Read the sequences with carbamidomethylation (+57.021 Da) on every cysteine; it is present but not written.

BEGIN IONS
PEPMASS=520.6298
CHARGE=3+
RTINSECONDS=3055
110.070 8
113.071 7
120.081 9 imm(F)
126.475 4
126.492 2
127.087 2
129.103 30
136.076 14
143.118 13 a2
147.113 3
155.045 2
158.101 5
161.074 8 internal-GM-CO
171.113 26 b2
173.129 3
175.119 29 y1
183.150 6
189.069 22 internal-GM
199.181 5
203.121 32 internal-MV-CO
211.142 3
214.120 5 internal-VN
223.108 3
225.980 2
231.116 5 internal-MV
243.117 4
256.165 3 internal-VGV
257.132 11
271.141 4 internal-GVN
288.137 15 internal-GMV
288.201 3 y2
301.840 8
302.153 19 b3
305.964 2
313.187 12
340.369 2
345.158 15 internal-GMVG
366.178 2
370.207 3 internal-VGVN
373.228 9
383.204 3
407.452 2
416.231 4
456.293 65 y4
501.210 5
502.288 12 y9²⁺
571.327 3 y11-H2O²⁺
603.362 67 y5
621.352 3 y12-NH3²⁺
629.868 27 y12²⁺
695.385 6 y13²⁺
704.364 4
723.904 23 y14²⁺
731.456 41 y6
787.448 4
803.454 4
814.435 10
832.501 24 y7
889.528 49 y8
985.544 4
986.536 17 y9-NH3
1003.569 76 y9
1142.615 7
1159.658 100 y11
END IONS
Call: LGMVGVNGTKFPAIR (confidence 0.99)
Monoisotopic mass: 1558.8654 Da | Mass error: +1.4 ppm | Intensity explained: 79% | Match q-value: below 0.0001 | Neutral mass: 1558.868 Da | Residues whose order the peaks leave open: G5-V6, P12-A13

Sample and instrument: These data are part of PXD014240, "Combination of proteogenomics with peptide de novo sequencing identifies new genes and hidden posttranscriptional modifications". This one is from Sordaria macrospora. Sample conditions: strain: R19027 (wild type); genotype: wild type; genome: PRJNA391581; material: mycelium; time: 7 days; medium: BMM liquid medium; method: trypsin digestion, pH 8. Proteins were subjected to digestion with trypsin.